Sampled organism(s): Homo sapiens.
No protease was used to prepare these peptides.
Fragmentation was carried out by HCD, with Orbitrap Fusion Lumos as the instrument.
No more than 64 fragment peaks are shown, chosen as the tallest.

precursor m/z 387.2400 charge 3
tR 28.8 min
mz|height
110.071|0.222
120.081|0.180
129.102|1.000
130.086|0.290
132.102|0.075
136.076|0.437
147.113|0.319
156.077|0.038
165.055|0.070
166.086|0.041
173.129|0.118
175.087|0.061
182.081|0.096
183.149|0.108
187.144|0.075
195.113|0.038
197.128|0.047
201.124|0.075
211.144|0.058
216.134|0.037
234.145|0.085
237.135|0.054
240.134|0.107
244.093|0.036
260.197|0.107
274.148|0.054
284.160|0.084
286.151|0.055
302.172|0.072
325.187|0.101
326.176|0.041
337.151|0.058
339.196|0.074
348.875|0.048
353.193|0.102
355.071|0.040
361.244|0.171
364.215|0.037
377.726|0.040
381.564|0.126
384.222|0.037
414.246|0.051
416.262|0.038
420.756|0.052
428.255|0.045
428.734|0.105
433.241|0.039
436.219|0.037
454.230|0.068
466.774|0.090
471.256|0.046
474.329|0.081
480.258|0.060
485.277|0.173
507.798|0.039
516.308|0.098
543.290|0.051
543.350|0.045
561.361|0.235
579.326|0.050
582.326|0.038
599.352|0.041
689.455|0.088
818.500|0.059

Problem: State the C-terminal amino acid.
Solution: Lysine (K)

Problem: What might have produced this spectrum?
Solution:
  KVNEKSLTLK - 0.99

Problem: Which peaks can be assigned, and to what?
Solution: 129.102 y1-H2O; 130.086 y1-NH3; 147.113 y1; 211.144 b2-NH3; 260.197 y2; 284.160 internal SLT-H2O; 302.172 internal SLT; 325.187 b3-NH3; 361.244 y3; 381.564 precursor-NH3³⁺; 454.230 b4-NH3; 466.774 y8²⁺; 471.256 b4; 474.329 y4; 507.798 y9-NH3²⁺; 516.308 y9²⁺; 543.350 y5-H2O; 561.361 y5; 582.326 b5-NH3; 599.352 b5; 689.455 y6; 818.500 y7

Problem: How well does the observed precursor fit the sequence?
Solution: That is an error of +0.8 ppm, since the calculated m/z is 387.2397.

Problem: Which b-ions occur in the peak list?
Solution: b4 and b5.